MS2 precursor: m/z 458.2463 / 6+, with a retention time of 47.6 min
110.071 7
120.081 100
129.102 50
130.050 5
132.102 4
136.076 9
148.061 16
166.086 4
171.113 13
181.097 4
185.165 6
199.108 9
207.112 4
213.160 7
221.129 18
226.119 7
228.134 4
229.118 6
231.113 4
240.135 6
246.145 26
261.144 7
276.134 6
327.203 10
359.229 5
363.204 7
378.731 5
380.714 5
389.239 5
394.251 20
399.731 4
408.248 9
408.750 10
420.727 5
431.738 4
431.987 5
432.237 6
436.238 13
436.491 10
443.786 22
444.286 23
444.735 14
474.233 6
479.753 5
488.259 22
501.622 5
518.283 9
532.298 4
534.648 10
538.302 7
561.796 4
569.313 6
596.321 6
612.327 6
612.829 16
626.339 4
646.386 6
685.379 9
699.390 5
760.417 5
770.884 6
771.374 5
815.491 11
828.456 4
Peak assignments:
- imm F, 120.081
- y1-H2O, 130.050
- y1, 148.061
- a2, 171.113
- b2-H2O, 181.097
- b2, 199.108
- y2, 261.144
- y6++, 380.714
- y3, 389.239
- b4, 474.233
- y9++, 488.259
- y4, 518.283
- y10++, 561.796
- b10-H2O++, 596.321
- y6, 760.417
Peptide call: PTFQFFKKGQKVGEFSGANKEKLE (0.90)
Chemical formula: C127H194N32O36; Protein match: Thioredoxin (TXN, P10599); Taxon: Homo sapiens; Measured neutral mass: 2743.434 Da; Order not fixed by the main ion series: P1-T2, F3-Q4, F5-E14, S16-A18, N19-K20

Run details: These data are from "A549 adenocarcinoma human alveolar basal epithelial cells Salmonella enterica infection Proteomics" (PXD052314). Species in the dataset: Escherichia coli and Homo sapiens. Sample conditions: strain: A549; material: cells. No protease step here; the peptides were measured undigested. Run on Orbitrap Exploris 480, fragmented with HCD.